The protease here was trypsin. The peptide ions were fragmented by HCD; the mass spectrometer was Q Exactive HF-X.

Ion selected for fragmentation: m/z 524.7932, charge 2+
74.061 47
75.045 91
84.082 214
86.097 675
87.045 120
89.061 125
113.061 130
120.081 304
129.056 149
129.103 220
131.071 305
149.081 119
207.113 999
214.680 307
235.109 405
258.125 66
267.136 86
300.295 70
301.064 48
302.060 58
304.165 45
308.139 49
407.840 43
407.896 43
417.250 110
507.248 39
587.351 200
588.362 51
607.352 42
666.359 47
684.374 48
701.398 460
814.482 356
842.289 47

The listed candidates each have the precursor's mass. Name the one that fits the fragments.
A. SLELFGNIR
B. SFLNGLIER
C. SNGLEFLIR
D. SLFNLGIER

It's B: SFLNGLIER.

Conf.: 0.99
What each peak is: 86.10 (imm L/I) | 120.08 (imm F) | 207.11 (a2) | 235.11 (b2) | 304.17 (y2) | 417.25 (y3) | 587.35 (y5) | 684.37 (y6-NH3) | 701.40 (y6) | 814.48 (y7)